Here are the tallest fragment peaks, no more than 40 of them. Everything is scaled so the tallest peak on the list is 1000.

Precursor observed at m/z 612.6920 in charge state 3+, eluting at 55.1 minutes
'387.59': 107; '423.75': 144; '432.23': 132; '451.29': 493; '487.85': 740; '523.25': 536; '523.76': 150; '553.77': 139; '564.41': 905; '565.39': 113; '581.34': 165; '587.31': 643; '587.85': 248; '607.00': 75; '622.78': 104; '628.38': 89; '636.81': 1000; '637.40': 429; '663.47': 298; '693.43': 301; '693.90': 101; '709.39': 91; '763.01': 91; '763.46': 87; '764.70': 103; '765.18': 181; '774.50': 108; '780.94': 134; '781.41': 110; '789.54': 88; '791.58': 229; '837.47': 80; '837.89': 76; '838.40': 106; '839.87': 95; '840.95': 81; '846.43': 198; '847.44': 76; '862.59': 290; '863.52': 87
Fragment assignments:
y1 +K(+304.21) 451.29
y2 +I 564.41
y3 +V 663.47
y4 +Q 791.58
y5 +A 862.59
b2 +(+304.21)-FE 581.34
b3 +Q 709.39
b4 +H 846.43
b4²⁺ 423.75
b5²⁺ +Q 487.85
b6²⁺ +A 523.25
b7²⁺ +Q 587.31
b8²⁺ +V 636.81
y4-NH3 774.50
precursor-H2O³⁺ 607.00
y2 13C 565.39
b4 13C 847.44
y5 13C 863.52
Call: (+304.21)-FEQHQAQVIK(+304.21) (0.99)
Mods: a TMTpro tag on the N-terminus and a TMTpro tag on K10
Elemental formula: C71[13C]14H136N18[15N]4O22
Mass error: -0.5 ppm
Backbone bonds with an ion: 8 of 9
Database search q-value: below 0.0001
Precursor neutral mass: 1835.054 Da

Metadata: The sample originates from Streptomyces formicae. The sample: material: whole-cell biomass; medium: SFM agar; time: 5 days growth. The proteins underwent trypsin digestion. Mass spectrometer: Orbitrap Eclipse. Fragmentation method: CID. MS2 resolution: low (0.5 m/z tolerance).